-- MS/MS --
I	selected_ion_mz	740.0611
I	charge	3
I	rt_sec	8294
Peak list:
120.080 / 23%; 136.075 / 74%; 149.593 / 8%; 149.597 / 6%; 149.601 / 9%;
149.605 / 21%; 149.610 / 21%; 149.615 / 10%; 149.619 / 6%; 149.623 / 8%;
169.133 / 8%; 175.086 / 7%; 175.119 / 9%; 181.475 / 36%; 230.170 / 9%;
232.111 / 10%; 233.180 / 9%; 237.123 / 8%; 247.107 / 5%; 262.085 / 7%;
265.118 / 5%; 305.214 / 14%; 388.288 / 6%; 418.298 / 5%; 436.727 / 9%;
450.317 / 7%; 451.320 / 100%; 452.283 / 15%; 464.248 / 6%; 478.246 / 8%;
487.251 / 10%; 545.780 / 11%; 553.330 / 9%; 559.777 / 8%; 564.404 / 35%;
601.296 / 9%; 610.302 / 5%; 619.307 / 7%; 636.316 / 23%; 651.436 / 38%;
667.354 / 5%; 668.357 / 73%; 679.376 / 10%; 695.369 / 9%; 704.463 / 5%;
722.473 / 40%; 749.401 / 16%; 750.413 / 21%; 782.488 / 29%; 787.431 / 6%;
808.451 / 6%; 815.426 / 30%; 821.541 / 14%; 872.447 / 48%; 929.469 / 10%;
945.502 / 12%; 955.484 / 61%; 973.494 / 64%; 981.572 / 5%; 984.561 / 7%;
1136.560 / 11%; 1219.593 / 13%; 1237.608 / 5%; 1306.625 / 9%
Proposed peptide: [TMTpro]-FTDFGTYTC[Carbamidomethyl]VASLK[TMTpro]
How sure: 99%
Also possible: -
Calculated monoisotopic mass: 2217.1637 Da; Precursor error: -1.0 ppm; Explained intensity: 64%
Identified fragments: immonium F at 120.080, immonium Y at 136.075, internal TY-CO at 237.123, internal TY-H2O at 247.107, internal TC[Carbamidomethyl] at 262.085, internal TY at 265.118, whole tag at 305.214, y1 at 451.320, b1 at 452.283, b2 at 553.330, y2 at 564.404, y3 at 651.436, b3 at 668.357, y4-H2O at 704.463, y4 at 722.473, a4 at 787.431, b4 at 815.426, y5 at 821.541, b5 at 872.447, a6 at 945.502, b6-H2O at 955.484, b6 at 973.494, y6 at 981.572, b7 at 1136.560, b8-H2O at 1219.593, b8 at 1237.608

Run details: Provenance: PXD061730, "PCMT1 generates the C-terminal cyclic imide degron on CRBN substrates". Organisms in this study: Homo sapiens and Mus musculus. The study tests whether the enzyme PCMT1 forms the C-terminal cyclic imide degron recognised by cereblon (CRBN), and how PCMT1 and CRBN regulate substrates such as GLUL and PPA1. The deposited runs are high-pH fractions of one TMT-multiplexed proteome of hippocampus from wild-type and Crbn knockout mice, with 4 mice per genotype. The sample: run type: fraction series; material: hippocampus; tmt channels: wild type and Crbn knockout mice (4 each); fraction: 4. The protein sample was treated with trypsin for digestion. Acquisition details: instrument Orbitrap Eclipse, fragmentation HCD.